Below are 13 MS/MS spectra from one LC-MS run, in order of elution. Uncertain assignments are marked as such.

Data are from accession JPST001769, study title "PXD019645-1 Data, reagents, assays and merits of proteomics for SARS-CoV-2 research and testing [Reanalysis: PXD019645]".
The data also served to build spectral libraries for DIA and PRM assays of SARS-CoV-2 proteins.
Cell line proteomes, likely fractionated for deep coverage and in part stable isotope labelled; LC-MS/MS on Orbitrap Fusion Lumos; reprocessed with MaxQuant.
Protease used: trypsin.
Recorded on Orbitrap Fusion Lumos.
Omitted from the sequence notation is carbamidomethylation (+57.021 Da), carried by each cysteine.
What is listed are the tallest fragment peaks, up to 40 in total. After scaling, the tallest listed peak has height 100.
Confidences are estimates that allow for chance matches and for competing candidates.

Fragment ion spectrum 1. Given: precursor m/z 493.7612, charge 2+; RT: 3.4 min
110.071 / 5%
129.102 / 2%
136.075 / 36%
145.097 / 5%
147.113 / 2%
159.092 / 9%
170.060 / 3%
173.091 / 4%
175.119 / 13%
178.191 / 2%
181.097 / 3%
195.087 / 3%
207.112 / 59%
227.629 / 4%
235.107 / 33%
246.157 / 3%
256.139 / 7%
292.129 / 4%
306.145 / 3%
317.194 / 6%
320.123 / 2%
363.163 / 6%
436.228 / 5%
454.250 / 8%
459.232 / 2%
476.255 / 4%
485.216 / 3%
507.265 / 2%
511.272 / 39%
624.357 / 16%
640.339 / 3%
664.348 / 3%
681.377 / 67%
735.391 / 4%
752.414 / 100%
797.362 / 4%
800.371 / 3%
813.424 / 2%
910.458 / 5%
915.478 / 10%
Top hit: AYAGLGHAAR
Estimated confidence: confident
Monoisotopic mass: 985.5094 Da | Share of listed intensity explained: 87% | Order taken from the database: none
Fragment annotation: 110.07 -> immonium H; 136.08 -> immonium Y; 175.12 -> y1; 195.09 -> int. GH; 207.11 -> a2; 235.11 -> b2; 246.16 -> y2; 256.14 -> y5(2+); 292.13 -> int. YAG; 306.15 -> b3; 317.19 -> y3; 363.16 -> b4; 454.25 -> y4; 476.26 -> b5; 511.27 -> y5; 624.36 -> y6; 664.35 -> y7-NH3; 681.38 -> y7; 735.39 -> y8-NH3; 752.41 -> y8; 915.48 -> y9

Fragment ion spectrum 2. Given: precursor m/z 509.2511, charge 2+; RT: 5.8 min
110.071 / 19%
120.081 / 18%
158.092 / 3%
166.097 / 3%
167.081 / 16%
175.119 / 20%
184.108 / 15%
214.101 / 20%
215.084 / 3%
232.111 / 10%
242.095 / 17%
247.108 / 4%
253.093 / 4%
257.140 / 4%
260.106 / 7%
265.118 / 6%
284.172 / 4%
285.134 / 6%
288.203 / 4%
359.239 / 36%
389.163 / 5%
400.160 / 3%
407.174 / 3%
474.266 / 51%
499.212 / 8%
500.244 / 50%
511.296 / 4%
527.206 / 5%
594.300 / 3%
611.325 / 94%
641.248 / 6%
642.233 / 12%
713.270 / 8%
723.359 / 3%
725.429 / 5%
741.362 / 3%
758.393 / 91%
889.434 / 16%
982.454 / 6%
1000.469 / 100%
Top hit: QMFHDALR
Estimated confidence: confident
Monoisotopic mass: 1016.4862 Da | Share of listed intensity explained: 72% | Order taken from the database: none
Fragment annotation: 110.07 -> immonium H; 120.08 -> immonium F; 158.09 -> y1-NH3; 175.12 -> y1; 232.11 -> a2; 242.10 -> b2-H2O; 253.09 -> int. HD; 257.14 -> int. FH-CO; 260.11 -> b2; 285.13 -> int. FH; 288.20 -> y2; 359.24 -> y3; 389.16 -> b3-H2O; 400.16 -> int. FHD; 407.17 -> b3; 474.27 -> y4; 500.24 -> precursor-H2O(2+); 527.21 -> b4-NH3; 594.30 -> y5-NH3; 611.33 -> y5; 641.25 -> b5-H2O; 642.23 -> b5-NH3; 713.27 -> b6-NH3; 741.36 -> y6-NH3; 758.39 -> y6; 889.43 -> y7

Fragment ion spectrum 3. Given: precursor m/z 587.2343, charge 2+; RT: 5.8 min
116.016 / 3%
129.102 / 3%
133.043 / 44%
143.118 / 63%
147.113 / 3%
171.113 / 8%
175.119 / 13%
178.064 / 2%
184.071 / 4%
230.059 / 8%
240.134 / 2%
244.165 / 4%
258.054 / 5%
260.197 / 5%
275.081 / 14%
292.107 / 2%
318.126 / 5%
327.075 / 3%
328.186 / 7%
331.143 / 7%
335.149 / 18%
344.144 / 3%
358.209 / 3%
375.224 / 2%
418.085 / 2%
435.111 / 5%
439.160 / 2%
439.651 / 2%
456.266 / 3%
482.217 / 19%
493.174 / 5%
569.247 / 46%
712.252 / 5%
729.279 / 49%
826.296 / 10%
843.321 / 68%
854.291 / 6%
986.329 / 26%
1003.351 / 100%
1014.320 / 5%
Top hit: GICNCSFCR
Estimated confidence: confident
Monoisotopic mass: 1172.4525 Da | Share of listed intensity explained: 87% | Order taken from the database: G1-I2
Fragment annotation: 133.04 -> immonium C(cam); 143.12 -> a2; 171.11 -> b2; 175.12 -> y1; 275.08 -> int. CN; 318.13 -> y2-NH3; 331.14 -> b3; 335.15 -> y2; 435.11 -> int. CNC; 482.22 -> y3; 493.17 -> y7-H2O(2+); 569.25 -> y4; 712.25 -> y5-NH3; 729.28 -> y5; 826.30 -> y6-NH3; 843.32 -> y6; 986.33 -> y7-NH3; 1003.35 -> y7

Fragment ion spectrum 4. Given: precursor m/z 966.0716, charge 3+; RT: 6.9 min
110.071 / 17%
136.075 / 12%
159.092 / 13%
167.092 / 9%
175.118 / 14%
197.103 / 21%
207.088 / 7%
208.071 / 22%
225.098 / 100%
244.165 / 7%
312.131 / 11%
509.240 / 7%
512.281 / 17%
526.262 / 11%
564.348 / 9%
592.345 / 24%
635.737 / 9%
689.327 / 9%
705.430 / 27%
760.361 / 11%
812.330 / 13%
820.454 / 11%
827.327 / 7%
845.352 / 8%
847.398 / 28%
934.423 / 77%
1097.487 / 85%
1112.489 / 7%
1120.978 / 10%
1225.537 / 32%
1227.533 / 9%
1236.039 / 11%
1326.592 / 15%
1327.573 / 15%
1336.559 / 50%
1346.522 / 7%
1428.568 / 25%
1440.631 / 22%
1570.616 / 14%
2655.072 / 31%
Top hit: SHSDNDRPNCSWNTQYSSAYYTSR
Estimated confidence: confident
Monoisotopic mass: 2895.1903 Da | Share of listed intensity explained: 78% | Order taken from the database: S1-H2, D4-D6, P8-S11, Y21-S23
Fragment annotation: 110.07 -> immonium H; 136.08 -> immonium Y; 159.09 -> immonium W; 175.12 -> y1; 197.10 -> a2; 207.09 -> b2-H2O; 225.10 -> b2; 312.13 -> b3; 509.24 -> y4-NH3; 526.26 -> y4; 635.74 -> b11(2+); 689.33 -> y5; 760.36 -> y6; 812.33 -> b7; 827.33 -> b14-H2O(2+); 847.40 -> y7; 934.42 -> y8; 1097.49 -> y9; 1112.49 -> y18-NH3(2+); 1120.98 -> y18(2+); 1225.54 -> y10; 1326.59 -> y11; 1327.57 -> y22-H2O(2+); 1336.56 -> y22(2+); 1440.63 -> y12; 1570.62 -> b13; 2655.07 -> y22-NH3

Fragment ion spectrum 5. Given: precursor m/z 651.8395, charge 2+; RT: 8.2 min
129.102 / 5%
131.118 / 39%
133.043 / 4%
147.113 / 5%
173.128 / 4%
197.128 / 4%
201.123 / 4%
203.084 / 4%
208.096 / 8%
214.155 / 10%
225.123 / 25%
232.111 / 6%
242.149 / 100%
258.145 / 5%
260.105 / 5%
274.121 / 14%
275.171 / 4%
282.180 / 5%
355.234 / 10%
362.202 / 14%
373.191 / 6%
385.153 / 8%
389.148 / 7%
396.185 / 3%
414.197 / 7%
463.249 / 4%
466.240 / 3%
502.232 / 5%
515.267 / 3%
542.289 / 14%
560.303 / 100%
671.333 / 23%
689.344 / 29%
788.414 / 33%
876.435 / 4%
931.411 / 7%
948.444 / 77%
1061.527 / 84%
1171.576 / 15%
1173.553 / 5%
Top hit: LQICVEPTSQK
Estimated confidence: confident
Monoisotopic mass: 1301.6649 Da | Share of listed intensity explained: 87% | Order taken from the database: L1-Q2
Fragment annotation: 129.10 -> y1-H2O; 133.04 -> immonium C(cam); 147.11 -> y1; 214.16 -> a2; 225.12 -> b2-NH3; 232.11 -> int. CV-CO; 242.15 -> b2; 258.15 -> y2-NH3; 260.11 -> int. CV; 274.12 -> int. IC; 275.17 -> y2; 355.23 -> b3; 362.20 -> y3; 373.19 -> int. ICV; 389.15 -> int. CVE; 414.20 -> int. PTSQ; 463.25 -> y4; 502.23 -> int. ICVE; 515.27 -> b4; 542.29 -> y5-H2O; 560.30 -> y5; 671.33 -> y6-H2O; 689.34 -> y6; 788.41 -> y7; 931.41 -> y8-NH3; 948.44 -> y8; 1061.53 -> y9; 1171.58 -> y10-H2O

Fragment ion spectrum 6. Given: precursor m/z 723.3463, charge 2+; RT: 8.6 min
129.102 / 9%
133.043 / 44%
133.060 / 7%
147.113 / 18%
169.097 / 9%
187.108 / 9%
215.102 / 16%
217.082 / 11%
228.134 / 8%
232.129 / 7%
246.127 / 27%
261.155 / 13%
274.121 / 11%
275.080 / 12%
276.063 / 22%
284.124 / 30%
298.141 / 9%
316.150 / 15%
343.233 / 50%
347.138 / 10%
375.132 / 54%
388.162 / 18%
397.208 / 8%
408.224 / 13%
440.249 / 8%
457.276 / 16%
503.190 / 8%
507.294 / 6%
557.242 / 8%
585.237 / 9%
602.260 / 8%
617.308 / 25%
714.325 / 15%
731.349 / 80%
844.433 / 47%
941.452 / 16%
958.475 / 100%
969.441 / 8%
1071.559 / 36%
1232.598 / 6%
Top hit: VDCLNINCNPVK
Estimated confidence: confident
Monoisotopic mass: 1444.6803 Da | Share of listed intensity explained: 82% | Order taken from the database: V1-D2, P10-V11
Fragment annotation: 129.10 -> y1-H2O; 133.04 -> immonium C(cam); 147.11 -> y1; 187.11 -> a2; 215.10 -> b2; 228.13 -> int. LN; 246.13 -> int. CL-CO; 274.12 -> int. CL; 275.08 -> int. NC; 276.06 -> int. DC; 343.23 -> y3; 347.14 -> a3; 375.13 -> b3; 388.16 -> int. CLN; 440.25 -> y4-NH3; 457.28 -> y4; 503.19 -> int. DCLN; 585.24 -> b5-NH3; 602.26 -> b5; 617.31 -> y5; 714.33 -> y6-NH3; 731.35 -> y6; 844.43 -> y7; 941.45 -> y8-NH3; 958.48 -> y8; 1071.56 -> y9

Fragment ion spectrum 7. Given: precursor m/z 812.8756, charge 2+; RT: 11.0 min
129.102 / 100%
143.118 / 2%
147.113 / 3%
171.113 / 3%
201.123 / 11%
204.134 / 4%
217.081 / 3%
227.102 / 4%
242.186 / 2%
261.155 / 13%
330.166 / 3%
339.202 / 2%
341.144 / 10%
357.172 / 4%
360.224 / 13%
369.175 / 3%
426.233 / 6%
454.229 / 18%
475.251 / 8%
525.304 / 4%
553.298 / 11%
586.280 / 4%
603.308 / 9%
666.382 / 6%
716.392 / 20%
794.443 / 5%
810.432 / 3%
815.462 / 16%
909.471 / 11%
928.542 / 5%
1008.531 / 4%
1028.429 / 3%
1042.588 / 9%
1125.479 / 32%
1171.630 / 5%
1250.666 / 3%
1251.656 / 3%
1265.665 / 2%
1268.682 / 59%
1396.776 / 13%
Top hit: AVSELPSECGFCLR
Estimated confidence: possible
Fragment annotation: 143.12 -> a2; 171.11 -> b2; 369.18 -> b4-H2O; 1028.43 -> y8; 1125.48 -> y9

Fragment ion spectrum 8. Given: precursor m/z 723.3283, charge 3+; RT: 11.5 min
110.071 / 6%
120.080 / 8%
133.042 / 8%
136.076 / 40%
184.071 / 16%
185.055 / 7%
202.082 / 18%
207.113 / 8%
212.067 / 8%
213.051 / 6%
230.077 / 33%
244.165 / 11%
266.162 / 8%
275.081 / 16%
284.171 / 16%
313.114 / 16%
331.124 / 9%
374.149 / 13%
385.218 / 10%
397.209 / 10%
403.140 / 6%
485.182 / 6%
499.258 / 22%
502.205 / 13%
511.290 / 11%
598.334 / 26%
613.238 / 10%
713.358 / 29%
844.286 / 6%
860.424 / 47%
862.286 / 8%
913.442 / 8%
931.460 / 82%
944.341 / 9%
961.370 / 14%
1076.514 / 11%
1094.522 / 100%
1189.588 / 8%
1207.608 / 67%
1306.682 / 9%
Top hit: NDTEGACNVLYAFDVNTHK
Estimated confidence: confident
Monoisotopic mass: 2166.9640 Da | Share of listed intensity explained: 87% | Order taken from the database: N1-D2, E4-N8, H18-K19
Fragment annotation: 110.07 -> immonium H; 120.08 -> immonium F; 133.04 -> immonium C(cam); 136.08 -> immonium Y; 202.08 -> a2; 212.07 -> b2-H2O; 213.05 -> b2-NH3; 230.08 -> b2; 266.16 -> y2-H2O; 275.08 -> int. CN; 284.17 -> y2; 313.11 -> b3-H2O; 331.12 -> b3; 374.15 -> int. CNV; 385.22 -> y3; 403.14 -> int. GACN; 499.26 -> y4; 598.33 -> y5; 713.36 -> y6; 844.29 -> b8-H2O; 860.42 -> y7; 913.44 -> y8-H2O; 931.46 -> y8; 944.34 -> b9-NH3; 961.37 -> b9; 1076.51 -> y9-H2O; 1094.52 -> y9; 1189.59 -> y10-H2O; 1207.61 -> y10; 1306.68 -> y11

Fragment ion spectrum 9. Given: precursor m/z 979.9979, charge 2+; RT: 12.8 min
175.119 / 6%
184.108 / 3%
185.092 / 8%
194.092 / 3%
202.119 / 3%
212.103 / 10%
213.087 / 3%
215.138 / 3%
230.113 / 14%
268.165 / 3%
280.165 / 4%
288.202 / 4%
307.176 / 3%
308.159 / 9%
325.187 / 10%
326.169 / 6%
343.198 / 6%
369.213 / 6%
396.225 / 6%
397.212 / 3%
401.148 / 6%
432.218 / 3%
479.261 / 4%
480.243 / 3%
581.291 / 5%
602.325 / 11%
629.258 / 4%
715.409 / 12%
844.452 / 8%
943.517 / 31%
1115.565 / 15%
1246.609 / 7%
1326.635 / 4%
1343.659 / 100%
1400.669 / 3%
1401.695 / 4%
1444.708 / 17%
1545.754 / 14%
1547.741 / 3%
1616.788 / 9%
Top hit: QTLATTPMGDVEIGLQER
Estimated confidence: confident
Monoisotopic mass: 1957.9779 Da | Share of listed intensity explained: 83% | Order taken from the database: Q1-T2, G9-D10, G14-L15, Q16-E17
Fragment annotation: 175.12 -> y1; 202.12 -> a2; 212.10 -> b2-H2O; 213.09 -> b2-NH3; 215.14 -> int. TL; 230.11 -> b2; 325.19 -> b3-H2O; 326.17 -> b3-NH3; 343.20 -> b3; 396.23 -> b4-H2O; 397.21 -> b4-NH3; 401.15 -> int. PMGD; 432.22 -> y3; 602.33 -> y5; 629.26 -> int. PMGDVE; 715.41 -> y6; 844.45 -> y7; 943.52 -> y8; 1115.57 -> y10; 1246.61 -> y11; 1326.64 -> y12-NH3; 1343.66 -> y12; 1444.71 -> y13; 1545.75 -> y14; 1616.79 -> y15

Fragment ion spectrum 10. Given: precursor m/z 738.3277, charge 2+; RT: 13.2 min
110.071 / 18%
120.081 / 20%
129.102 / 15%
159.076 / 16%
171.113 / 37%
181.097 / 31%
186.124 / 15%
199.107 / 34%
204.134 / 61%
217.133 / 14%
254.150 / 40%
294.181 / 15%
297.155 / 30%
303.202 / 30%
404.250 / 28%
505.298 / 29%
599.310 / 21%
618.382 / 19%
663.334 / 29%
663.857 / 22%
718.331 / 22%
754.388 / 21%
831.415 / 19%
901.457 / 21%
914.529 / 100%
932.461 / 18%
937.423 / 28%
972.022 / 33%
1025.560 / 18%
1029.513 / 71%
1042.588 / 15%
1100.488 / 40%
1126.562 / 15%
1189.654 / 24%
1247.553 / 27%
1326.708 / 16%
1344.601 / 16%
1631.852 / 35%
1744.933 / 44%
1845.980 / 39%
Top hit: MPFYCLYYYR
Estimated confidence: probable
Monoisotopic mass: 1474.6414 Da | Share of listed intensity explained: 11% | Order taken from the database: C5-R10
Fragment annotation: 120.08 -> immonium F; 937.42 -> y6; 1100.49 -> y7; 1247.55 -> y8; 1344.60 -> y9

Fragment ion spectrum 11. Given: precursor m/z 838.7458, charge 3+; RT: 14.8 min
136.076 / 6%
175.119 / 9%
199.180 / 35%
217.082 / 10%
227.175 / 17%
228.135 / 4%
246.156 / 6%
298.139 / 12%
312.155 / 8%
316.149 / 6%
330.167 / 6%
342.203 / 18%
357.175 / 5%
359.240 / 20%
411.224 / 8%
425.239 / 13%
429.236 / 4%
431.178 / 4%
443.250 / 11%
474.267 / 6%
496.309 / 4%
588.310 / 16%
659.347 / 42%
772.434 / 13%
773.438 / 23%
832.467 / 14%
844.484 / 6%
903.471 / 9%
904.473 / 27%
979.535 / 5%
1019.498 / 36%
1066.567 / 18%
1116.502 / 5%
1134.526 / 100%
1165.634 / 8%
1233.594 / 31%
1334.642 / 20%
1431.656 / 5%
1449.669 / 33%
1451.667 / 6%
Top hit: INEVSSSDDKDAFYVADLGDILK
Estimated confidence: possible
Fragment annotation: 136.08 -> immonium Y; 228.14 -> b2; 357.18 -> b3; 773.44 -> y7; 844.48 -> y8

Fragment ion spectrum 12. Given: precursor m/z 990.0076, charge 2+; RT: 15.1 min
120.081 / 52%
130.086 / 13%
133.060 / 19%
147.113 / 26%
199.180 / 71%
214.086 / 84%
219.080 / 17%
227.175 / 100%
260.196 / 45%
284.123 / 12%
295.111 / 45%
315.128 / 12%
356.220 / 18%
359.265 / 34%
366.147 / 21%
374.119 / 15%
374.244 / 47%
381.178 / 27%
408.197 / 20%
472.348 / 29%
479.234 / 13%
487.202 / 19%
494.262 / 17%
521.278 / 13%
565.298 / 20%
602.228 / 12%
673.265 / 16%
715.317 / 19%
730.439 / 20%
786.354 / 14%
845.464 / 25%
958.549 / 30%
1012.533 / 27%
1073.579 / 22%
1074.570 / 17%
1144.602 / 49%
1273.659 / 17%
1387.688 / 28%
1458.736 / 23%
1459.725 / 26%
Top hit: LLFM(+15.99)ANEADLDEELVIK
Estimated confidence: confident
Monoisotopic mass: 1977.9969 Da | Share of listed intensity explained: 71% | Order taken from the database: none
Fragment annotation: 120.08 -> immonium F; 130.09 -> y1-NH3; 147.11 -> y1; 199.18 -> a2; 219.08 -> int. M(+15.99)A; 227.18 -> b2; 260.20 -> y2; 295.11 -> int. FM(+15.99); 315.13 -> int. ANE; 359.27 -> y3; 366.15 -> int. FM(+15.99)A; 374.12 -> int. DEE; 374.24 -> b3; 408.20 -> int. LFM(+15.99); 472.35 -> y4; 479.23 -> int. LFM(+15.99)A; 487.20 -> int. LDEE; 521.28 -> b4; 730.44 -> y6; 845.46 -> y7; 958.55 -> y8; 1073.58 -> y9; 1144.60 -> y10; 1273.66 -> y11; 1387.69 -> y12; 1458.74 -> y13

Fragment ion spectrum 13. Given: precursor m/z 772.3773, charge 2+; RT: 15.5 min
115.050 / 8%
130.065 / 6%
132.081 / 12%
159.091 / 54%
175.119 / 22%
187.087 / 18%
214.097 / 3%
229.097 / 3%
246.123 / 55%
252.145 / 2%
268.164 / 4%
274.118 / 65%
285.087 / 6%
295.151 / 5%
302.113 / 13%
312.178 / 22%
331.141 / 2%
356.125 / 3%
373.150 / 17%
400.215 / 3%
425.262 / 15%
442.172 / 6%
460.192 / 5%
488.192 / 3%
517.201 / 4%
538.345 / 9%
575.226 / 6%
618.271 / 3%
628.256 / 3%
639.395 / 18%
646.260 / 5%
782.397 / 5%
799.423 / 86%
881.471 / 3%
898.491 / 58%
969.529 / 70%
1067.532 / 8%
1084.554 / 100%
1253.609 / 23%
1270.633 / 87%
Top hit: SWWDAVCTLIHR
Estimated confidence: confident
Monoisotopic mass: 1542.7402 Da | Share of listed intensity explained: 90% | Order taken from the database: S1-W2
Fragment annotation: 159.09 -> immonium W; 175.12 -> y1; 246.12 -> a2; 274.12 -> b2; 295.15 -> y2-NH3; 302.11 -> int. WD; 312.18 -> y2; 331.14 -> int. AVC; 373.15 -> int. WDA; 400.22 -> y6(2+); 425.26 -> y3; 488.19 -> int. WWD; 538.35 -> y4; 575.23 -> b4; 628.26 -> b5-H2O; 639.40 -> y5; 646.26 -> b5; 782.40 -> y6-NH3; 799.42 -> y6; 881.47 -> y7-NH3; 898.49 -> y7; 969.53 -> y8; 1067.53 -> y9-NH3; 1084.55 -> y9; 1253.61 -> y10-NH3; 1270.63 -> y10